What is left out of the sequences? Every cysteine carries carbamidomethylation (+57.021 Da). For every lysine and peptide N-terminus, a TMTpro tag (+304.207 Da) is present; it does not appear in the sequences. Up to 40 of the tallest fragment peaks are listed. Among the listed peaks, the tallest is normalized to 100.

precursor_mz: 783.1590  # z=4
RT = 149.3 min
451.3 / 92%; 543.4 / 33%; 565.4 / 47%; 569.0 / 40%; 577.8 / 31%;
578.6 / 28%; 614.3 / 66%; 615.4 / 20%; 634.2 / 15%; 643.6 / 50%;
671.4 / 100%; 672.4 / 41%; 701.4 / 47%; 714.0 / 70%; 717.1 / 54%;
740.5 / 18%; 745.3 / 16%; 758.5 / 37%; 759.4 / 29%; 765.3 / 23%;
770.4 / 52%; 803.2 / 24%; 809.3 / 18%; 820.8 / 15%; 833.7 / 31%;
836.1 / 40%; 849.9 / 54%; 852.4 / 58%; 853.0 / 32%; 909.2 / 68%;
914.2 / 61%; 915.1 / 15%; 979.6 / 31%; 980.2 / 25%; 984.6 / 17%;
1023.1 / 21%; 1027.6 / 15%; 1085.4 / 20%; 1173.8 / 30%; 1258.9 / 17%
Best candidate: GPELGPETSMEGDVLDTLEALGYK 99%
Modified residues: only the fixed ones; Molecular formula: C125[13C]14H223N27[15N]4O47S; Calculated mass: 3128.6084 Da; Precursor mass error: -0.5 ppm; Bonds covered: 14 of 23; From protein: Protein FAM98B (Fam98b, Q80VD1); Organism: Mus musculus; Measured neutral mass: 3128.607 Da; Stretches of unproven order: G1-L4, P6-T8, D16-A20
What each peak is: 451.3: y1 | 614.3: y2 | 615.4: y2 iso1 | 671.4: y3 | 672.4: y3 iso1 | 701.4: b4 | 714.0: y10^2+ | 740.5: b5-H2O | 745.3: b12^2+ | 758.5: b5 | 803.2: b13^2+ | 820.8: y12^2+ | 849.9: y13^2+ | 852.4: b14^2+ | 909.2: b15^2+ | 914.2: y14^2+ | 979.6: y15^2+ | 984.6: y6 or b7 | 1023.1: y16^2+ | 1173.8: b20^2+ | 1258.9: b22^2+

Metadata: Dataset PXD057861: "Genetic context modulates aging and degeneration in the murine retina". Sample: Mus musculus. Recorded for this sample: material: retina; mixed conditions: nine mouse strains at 4, 12 and 18 months, both sexes, plus pooled carrier channel. Digest: trypsin. Run on Orbitrap Eclipse, fragmented with CID. Expect fragment mass errors of up to 0.5 m/z.